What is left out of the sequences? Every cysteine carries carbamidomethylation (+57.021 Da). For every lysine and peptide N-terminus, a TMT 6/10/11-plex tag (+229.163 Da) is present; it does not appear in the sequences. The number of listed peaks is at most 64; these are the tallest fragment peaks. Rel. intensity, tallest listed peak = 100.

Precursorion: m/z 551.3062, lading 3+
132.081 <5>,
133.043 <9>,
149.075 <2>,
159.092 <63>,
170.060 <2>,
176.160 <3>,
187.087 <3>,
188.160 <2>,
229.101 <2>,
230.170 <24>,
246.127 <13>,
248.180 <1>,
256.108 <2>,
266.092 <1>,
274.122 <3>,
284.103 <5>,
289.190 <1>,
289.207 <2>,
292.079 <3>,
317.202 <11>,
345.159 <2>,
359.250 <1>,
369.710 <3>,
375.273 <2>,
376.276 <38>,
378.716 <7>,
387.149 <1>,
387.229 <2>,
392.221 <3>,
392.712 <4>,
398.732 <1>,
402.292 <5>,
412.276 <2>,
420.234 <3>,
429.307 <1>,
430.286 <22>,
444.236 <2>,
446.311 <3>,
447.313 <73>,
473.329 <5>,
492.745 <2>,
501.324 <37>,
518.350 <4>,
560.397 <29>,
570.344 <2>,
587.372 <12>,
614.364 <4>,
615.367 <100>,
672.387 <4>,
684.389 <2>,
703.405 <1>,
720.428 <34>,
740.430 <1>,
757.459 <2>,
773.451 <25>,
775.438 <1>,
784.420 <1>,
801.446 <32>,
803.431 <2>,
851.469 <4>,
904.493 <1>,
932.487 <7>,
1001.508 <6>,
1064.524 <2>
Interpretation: SLANWMCLAK
Match confidence: confident, 99%
Other candidates: none
Modified residues: only the fixed ones; Molecular formula: C68[13C]8H124N16[15N]2O18S2; Monoisotopic mass: 1650.8991 Da; Mass error: -1.4 ppm; Intensity explained: 86%; Bond coverage: 9 of 9; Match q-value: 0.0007; Taxon: Homo sapiens; Neutral mass: 1650.897 Da; Cleavage: one end was not made by the enzyme; Stretches of unproven order: none
Peak identities:
132.081 <5> (unassigned),
133.043 <9> (immonium C(cam)),
149.075 <2> (unassigned),
159.092 <63> (immonium W),
170.060 <2> (unassigned),
176.160 <3> (unassigned),
187.087 <3> (unassigned),
188.160 <2> (unassigned),
229.101 <2> (unassigned),
230.170 <24> (tag ion),
246.127 <13> (CL-CO internal),
248.180 <1> (unassigned),
256.108 <2> (unassigned),
266.092 <1> (unassigned),
274.122 <3> (CL internal),
284.103 <5> (unassigned),
289.190 <1> (unassigned),
289.207 <2> (a(1)),
292.079 <3> (MC internal),
317.202 <11> (b(1)),
345.159 <2> (CLA internal),
359.250 <1> (y(1)-NH3),
369.710 <3> (unassigned),
375.273 <2> (unassigned),
376.276 <38> (y(1)),
378.716 <7> (unassigned),
387.149 <1> (unassigned),
387.229 <2> (unassigned),
392.221 <3> (unassigned),
392.712 <4> (unassigned),
398.732 <1> (unassigned),
402.292 <5> (a(2)),
412.276 <2> (b(2)-H2O),
420.234 <3> (unassigned),
429.307 <1> (unassigned),
430.286 <22> (b(2)),
444.236 <2> (unassigned),
446.311 <3> (unassigned),
447.313 <73> (y(2)),
473.329 <5> (a(3)),
492.745 <2> (unassigned),
501.324 <37> (b(3)),
518.350 <4> (unassigned),
560.397 <29> (y(3)),
570.344 <2> (unassigned),
587.372 <12> (a(4)),
614.364 <4> (unassigned),
615.367 <100> (b(4)),
672.387 <4> (unassigned),
684.389 <2> (unassigned),
703.405 <1> (y(4)-NH3),
720.428 <34> (y(4)),
740.430 <1> (unassigned),
757.459 <2> (unassigned),
773.451 <25> (a(5)),
775.438 <1> (unassigned),
784.420 <1> (b(5)-NH3),
801.446 <32> (b(5)),
803.431 <2> (unassigned),
851.469 <4> (y(5)),
904.493 <1> (a(6)),
932.487 <7> (b(6)),
1001.508 <6> (unassigned),
1064.524 <2> (unassigned)

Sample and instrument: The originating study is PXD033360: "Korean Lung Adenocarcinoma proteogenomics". Taxonomy: Homo sapiens. Recorded for this sample: material: lung tissue; clinical group: never-smoker lung adenocarcinoma without EGFR or ALK alteration; extract: tryptic peptides, high-pH reversed-phase fraction, global proteome; fraction: 5. The proteins were cleaved with trypsin. Note that the data were acquired on Q Exactive with HCD fragmentation.